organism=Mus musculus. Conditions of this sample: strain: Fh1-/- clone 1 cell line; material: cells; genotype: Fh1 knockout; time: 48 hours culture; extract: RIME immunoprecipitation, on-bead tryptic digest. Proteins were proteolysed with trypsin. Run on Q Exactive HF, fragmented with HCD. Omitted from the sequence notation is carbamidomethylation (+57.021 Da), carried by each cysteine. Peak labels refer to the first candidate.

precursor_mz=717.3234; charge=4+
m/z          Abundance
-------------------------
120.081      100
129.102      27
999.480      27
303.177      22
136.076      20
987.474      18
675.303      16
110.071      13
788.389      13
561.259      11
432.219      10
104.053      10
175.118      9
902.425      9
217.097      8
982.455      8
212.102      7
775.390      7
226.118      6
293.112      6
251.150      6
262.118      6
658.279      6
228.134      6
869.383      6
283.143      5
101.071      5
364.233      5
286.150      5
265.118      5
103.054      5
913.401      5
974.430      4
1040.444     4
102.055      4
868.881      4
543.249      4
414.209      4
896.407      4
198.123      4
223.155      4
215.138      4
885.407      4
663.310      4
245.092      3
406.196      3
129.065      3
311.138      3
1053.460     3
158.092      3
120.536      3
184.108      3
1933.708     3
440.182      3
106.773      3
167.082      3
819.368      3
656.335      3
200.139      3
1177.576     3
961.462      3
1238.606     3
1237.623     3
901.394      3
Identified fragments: 175.118 y1; 303.177 y2; 432.219 y3; 561.259 y4; 675.303 y5; 788.389 y6; 902.425 y7; 999.480 y8; 819.368 y13 2+; 974.430 y15 2+; 1053.460 y17 2+; 262.118 b2; 868.881 b14 2+; 158.092 y1-NH3; 286.150 y2-NH3; 414.209 y3-H2O; 543.249 y4-H2O; 658.279 y5-NH3; 885.407 y7-NH3; 982.455 y8-NH3; 245.092 b2-NH3; 184.108 internal PN-CO; 200.139 internal LN-CO; 212.102 internal PN; 228.134 internal LN; 283.143 internal FY-CO; 311.138 internal FY; 101.071 Imm-Q; 102.055 Imm-E; 104.053 Imm-M; 120.081 Imm-F; 136.076 Imm-Y; 869.383 b14 2+ isotope
Match: FNKDQQSAFYEILNMPNLNEEQR with a calcium ion in place of two protons (+37.947 Da); the site is not settled
Conf.: 90%
Runners-up: nothing close
Protein's organism: Staphylococcus aureus